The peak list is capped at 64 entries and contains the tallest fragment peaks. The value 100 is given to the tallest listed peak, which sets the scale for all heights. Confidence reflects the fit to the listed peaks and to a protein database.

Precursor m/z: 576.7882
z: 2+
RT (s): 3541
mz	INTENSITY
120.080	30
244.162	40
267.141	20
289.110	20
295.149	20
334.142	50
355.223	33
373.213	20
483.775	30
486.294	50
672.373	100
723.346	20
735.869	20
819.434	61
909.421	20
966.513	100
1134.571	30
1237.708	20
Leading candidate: GEFFWLEPK
Reliability: high
Formula: C58H77N11O14; Calculated mass: 1151.5651 Da; Explained intensity: 69%; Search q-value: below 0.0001; Source protein: Large neutral amino acids transporter small subunit 2 (Slc7a8, Q9QXW9); Observed mass: 1151.562 Da; Residues the ladder does not order: G1-E2, P8-K9
Identified fragments:
imm(F): 120.080
y2+: 244.162
b3+: 334.142
y3+: 373.213
y4+: 486.294
y5+: 672.373
y6+: 819.434
b7+: 909.421
y7+: 966.513

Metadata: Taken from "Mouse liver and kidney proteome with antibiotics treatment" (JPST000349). Sampled organism(s): Mus musculus. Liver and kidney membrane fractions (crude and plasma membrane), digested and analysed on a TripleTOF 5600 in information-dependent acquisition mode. Cleavage enzyme: trypsin. The instrument in this experiment was TripleTOF 5600.